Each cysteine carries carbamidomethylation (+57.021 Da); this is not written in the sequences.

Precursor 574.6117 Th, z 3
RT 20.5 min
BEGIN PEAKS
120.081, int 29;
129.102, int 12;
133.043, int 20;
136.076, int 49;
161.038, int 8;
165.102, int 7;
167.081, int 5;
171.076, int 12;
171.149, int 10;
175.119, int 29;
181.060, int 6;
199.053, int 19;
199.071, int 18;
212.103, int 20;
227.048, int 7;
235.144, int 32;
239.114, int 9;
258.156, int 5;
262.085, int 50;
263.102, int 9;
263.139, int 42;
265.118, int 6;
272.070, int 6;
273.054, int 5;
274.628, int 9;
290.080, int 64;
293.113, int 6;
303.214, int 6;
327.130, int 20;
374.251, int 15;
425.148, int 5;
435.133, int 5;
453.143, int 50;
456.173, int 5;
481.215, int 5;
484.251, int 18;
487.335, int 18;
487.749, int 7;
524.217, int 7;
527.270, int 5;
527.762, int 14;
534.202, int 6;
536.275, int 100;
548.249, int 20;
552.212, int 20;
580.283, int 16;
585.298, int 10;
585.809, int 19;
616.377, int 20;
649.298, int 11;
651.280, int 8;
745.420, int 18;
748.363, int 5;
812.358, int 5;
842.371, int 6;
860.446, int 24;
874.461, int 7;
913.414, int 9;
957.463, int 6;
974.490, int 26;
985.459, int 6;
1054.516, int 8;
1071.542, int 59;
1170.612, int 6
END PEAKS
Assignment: CEYVVPNDEELAKR (near certain)
Mods: only the fixed ones; Calculated monoisotopic mass: 1720.8090 Da; Mass error: +2.5 ppm; Backbone bonds with an ion: 12 of 13; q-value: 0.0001; Species: Roseburia intestinalis; Neutral mass: 1720.813 Da
Matched peaks: y9++ 536.275, b2 290.080, y9 1071.542, b3 453.143, a2 262.085, imm(Y) 136.076, internal YV 263.139, internal YV-CO 235.144, y1 175.119, y8 974.490, y7 860.446, y5 616.377, internal PN 212.103, b4 552.212, internal PND 327.130, a1 133.043, y10++ 585.809, y6 745.420, y4 487.335, y3 374.251, y9-NH3++ 527.762, y9-NH3 1054.516, b5 651.280, y8++ 487.749, a4 524.217, y2 303.214, internal EY-CO 265.118, internal EY 293.113, y10 1170.612, y8-NH3 957.463, b2-H2O 272.070, b4-H2O 534.202, y9-H2O++ 527.270, internal PNDE 456.173, b3-H2O 435.133, a3 425.148
Apparently also in the isolation window: THNAGVFDAYTPEM(ox)R/3 at m/z 575.60, with b2 239.114, b5 481.215, y4 548.249, b6 580.283, y5 649.298, y6 812.358, b9 913.414

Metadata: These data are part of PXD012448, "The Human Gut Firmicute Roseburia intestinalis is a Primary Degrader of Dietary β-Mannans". Sample organism: Roseburia intestinalis L1-82. Sample details: strain: L1-82; genome: PRJNA30005; medium: YCFA with 0.5% glucose; time: mid-exponential phase. Proteins were cut into peptides with trypsin. The spectra come from Q Exactive, and fragmentation was by HCD.